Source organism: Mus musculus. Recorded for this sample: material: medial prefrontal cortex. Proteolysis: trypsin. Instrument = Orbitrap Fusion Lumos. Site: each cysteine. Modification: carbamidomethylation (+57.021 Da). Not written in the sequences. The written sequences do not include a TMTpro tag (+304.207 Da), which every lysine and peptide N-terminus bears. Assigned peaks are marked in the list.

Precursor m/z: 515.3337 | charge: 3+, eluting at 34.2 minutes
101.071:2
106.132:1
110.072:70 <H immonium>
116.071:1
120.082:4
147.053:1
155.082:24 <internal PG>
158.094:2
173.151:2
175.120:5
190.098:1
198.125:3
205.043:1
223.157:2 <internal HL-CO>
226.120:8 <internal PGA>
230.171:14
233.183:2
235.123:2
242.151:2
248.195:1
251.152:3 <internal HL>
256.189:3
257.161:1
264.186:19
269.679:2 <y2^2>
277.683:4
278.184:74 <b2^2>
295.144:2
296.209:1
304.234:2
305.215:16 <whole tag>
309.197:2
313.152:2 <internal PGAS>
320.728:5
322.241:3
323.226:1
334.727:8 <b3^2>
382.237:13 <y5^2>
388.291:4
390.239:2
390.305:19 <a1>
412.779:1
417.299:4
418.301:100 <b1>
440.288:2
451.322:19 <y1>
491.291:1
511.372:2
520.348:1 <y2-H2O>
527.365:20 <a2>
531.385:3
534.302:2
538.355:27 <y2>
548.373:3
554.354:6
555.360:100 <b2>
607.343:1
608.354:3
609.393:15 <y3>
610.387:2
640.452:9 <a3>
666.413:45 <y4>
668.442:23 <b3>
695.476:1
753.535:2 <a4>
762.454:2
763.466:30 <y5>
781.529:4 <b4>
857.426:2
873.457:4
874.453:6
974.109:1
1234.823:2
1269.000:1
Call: LHLLPGASK (secure)
Mass error: +3.2 ppm
Explained intensity: 82%
Backbone bonds with an ion: 8 of 8
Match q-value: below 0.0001